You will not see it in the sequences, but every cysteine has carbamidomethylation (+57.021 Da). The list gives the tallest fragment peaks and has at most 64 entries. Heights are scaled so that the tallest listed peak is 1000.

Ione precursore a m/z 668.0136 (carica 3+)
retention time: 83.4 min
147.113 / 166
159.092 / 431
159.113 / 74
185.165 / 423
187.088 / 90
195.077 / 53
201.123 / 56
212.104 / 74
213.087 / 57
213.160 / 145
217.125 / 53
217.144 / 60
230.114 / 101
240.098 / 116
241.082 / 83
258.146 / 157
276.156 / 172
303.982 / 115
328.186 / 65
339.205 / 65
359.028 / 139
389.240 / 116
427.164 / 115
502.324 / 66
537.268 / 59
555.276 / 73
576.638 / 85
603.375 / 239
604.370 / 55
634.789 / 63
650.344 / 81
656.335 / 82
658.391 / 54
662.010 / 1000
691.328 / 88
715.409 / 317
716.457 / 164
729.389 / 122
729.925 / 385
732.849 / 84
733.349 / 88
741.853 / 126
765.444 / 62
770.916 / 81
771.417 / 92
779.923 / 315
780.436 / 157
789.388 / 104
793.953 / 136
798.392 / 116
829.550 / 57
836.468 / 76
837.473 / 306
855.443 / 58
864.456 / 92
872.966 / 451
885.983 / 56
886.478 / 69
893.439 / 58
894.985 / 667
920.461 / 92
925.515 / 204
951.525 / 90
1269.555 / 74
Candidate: QEWENNRESLITLIEK, secure
Mods: none
Elemental formula: C87H140N24O30
Calculated monoisotopic mass: 2001.0167 Da
Mass error: +1.1 ppm
Matched intensity: 50%
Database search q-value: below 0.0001
Protein: Carboxypeptidase D (CPD, E1BLR9)
Position in protein: 363-378
Observed mass: 2001.019 Da
Assignments:
147.113 / 166 "y1"
159.092 / 431 "immonium W"
159.113 / 74 "?"
185.165 / 423 "?"
187.088 / 90 "?"
195.077 / 53 "?"
201.123 / 56 "SL internal"
212.104 / 74 "?"
213.087 / 57 "?"
213.160 / 145 "?"
217.125 / 53 "?"
217.144 / 60 "?"
230.114 / 101 "a2"
240.098 / 116 "b2-H2O"
241.082 / 83 "b2-NH3"
258.146 / 157 "y2-H2O"
276.156 / 172 "y2"
303.982 / 115 "?"
328.186 / 65 "?"
339.205 / 65 "?"
359.028 / 139 "?"
389.240 / 116 "y3"
427.164 / 115 "b3-NH3"
502.324 / 66 "y4"
537.268 / 59 "?"
555.276 / 73 "?"
576.638 / 85 "?"
603.375 / 239 "y5"
604.370 / 55 "?"
634.789 / 63 "b10-H2O^2+"
650.344 / 81 "?"
656.335 / 82 "?"
658.391 / 54 "?"
662.010 / 1000 "precursor-H2O^3+"
691.328 / 88 "b11-H2O^2+"
715.409 / 317 "y12^2+"
716.457 / 164 "y6"
729.389 / 122 "?"
729.925 / 385 "?"
732.849 / 84 "?"
733.349 / 88 "?"
741.853 / 126 "b12-H2O^2+"
765.444 / 62 "?"
770.916 / 81 "y13-H2O^2+"
771.417 / 92 "y13-NH3^2+"
779.923 / 315 "y13^2+"
780.436 / 157 "?"
789.388 / 104 "?"
793.953 / 136 "?"
798.392 / 116 "b13-H2O^2+"
829.550 / 57 "?"
836.468 / 76 "?"
837.473 / 306 "?"
855.443 / 58 "?"
864.456 / 92 "y14-NH3^2+"
872.966 / 451 "y14^2+"
885.983 / 56 "?"
886.478 / 69 "?"
893.439 / 58 "?"
894.985 / 667 "?"
920.461 / 92 "?"
925.515 / 204 "?"
951.525 / 90 "?"
1269.555 / 74 "b10-NH3"

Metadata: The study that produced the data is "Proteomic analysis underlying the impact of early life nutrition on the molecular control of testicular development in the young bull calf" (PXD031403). The biological material was derived from Bos taurus. The peptides come from proteins digested with trypsin. Setup: Q Exactive, HCD.